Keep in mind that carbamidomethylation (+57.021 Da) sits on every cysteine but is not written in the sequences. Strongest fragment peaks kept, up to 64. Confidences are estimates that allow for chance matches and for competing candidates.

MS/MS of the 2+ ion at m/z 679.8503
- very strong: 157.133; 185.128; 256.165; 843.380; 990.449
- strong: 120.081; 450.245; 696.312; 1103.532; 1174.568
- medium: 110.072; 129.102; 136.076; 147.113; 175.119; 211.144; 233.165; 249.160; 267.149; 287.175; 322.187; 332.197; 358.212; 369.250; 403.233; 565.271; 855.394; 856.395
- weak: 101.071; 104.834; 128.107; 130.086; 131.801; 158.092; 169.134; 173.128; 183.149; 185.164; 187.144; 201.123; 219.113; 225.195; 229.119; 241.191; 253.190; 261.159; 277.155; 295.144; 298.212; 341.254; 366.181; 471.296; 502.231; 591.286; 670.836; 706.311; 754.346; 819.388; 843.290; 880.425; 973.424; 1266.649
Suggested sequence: ALALFFMDQFR
P(correct): 99%
Calculated mass: 1357.6853 Da
Mass error: +0.6 ppm
Precursor neutral mass: 1357.686 Da
Residues whose order the peaks leave open: A1-L2
Labelled peaks:
101.071	imm Q
120.081	imm F
157.133	a2
158.092	y1-NH3
175.119	y1
185.128	b2
233.165	internal LF-CO
256.165	b3
261.159	internal LF
267.149	internal FF-CO
295.144	internal FF
298.212	internal LAL
322.187	y2
332.197	internal ALF
341.254	a4
369.250	b4
450.245	y3
565.271	y4
696.312	y5
843.380	y6
973.424	y7-NH3
990.449	y7
1103.532	y8
1174.568	y9

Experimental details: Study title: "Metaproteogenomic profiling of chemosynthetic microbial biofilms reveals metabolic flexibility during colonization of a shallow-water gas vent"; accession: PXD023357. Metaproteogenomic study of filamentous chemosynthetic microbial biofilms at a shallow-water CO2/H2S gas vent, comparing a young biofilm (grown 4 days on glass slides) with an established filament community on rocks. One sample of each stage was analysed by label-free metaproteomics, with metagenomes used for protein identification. The digestion used trypsin.